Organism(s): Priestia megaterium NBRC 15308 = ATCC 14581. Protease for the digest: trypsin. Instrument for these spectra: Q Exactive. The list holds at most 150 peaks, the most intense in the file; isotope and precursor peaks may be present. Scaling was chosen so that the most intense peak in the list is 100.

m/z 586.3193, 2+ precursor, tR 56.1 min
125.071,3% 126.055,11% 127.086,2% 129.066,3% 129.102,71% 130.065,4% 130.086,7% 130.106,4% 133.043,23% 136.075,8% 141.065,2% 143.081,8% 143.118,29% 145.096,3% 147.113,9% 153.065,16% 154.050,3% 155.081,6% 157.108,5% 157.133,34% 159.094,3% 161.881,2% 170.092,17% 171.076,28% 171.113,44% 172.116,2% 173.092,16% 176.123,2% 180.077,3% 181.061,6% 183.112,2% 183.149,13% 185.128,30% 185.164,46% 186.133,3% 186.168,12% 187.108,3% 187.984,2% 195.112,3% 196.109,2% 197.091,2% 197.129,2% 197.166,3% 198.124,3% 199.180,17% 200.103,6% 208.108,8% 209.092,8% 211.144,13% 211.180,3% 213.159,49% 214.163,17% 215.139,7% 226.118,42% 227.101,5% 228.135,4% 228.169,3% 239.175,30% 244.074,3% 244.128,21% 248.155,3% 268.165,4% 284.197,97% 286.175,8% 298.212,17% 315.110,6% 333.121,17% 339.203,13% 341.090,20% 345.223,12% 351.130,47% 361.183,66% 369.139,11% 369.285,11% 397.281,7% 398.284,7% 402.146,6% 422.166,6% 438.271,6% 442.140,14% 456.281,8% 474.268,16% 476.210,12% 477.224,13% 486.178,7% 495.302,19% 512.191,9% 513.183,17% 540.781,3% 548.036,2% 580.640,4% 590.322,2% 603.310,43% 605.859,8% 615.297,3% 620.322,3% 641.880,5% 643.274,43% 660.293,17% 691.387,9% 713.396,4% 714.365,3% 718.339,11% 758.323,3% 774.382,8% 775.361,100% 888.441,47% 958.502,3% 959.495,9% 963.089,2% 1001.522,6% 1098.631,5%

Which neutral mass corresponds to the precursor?
Neutral mass: 1170.624 Da; formula: (m/z − 1.00728) × 2.

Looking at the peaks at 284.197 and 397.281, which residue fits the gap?
The separation is 113.084, consistent with leucine or isoleucine (L/I) at residue mass 113.084.

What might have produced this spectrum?
1. GLLLGDEEAVR, very strong, 99%

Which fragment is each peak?
143.118: a2, 157.108: y1-H2O, 171.113: b2, 172.116: b2+i, 284.197: b3, 345.223: y3, 369.285: a4, 397.281: b4, 474.268: y4, 603.310: y5, 718.339: y6, 758.323: y7-NH3, 775.361: y7, 888.441: y8, 1001.522: y9

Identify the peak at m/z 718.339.
m/z 718.339 corresponds to y6, i.e. the last 6 residues (DEEAVR), charge 1+.

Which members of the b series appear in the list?
b2, b3 and b4.

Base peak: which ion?
mz=775.361; ion=y7; description=the last 7 residues (GDEEAVR), charge 1+